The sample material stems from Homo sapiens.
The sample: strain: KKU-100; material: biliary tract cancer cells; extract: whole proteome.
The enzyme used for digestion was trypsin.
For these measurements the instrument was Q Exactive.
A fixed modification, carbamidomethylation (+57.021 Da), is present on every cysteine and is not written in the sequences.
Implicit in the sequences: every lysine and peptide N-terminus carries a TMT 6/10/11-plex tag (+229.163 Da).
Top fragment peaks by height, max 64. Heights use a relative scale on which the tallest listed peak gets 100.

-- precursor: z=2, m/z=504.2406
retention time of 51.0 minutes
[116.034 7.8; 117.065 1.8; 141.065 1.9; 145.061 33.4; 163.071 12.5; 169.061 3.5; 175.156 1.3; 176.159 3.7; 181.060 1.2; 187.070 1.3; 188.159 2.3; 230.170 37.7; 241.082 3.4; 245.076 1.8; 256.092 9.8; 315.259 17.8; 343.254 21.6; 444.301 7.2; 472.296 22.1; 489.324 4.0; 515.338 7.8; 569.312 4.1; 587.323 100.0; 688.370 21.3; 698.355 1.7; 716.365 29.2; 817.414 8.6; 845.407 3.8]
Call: IEDEEGS
Match confidence: 50%
Other possibilities: LEDEEGS, 50%
Leucine and isoleucine cannot be told apart here.
Measured neutral mass: 1006.467 Da
Marked peaks for the first candidate: 145.06 -> y(2)-H2O | 163.07 -> y(2) | 169.06 -> EG-H2O internal | 187.07 -> EG internal | 230.17 -> whole tag | 245.08 -> ED internal | 315.26 -> a(1) | 343.25 -> b(1) | 444.30 -> a(2) | 472.30 -> b(2) | 569.31 -> b(3)-H2O | 587.32 -> b(3) | 688.37 -> a(4) | 698.36 -> b(4)-H2O | 716.37 -> b(4) | 817.41 -> a(5) | 845.41 -> b(5)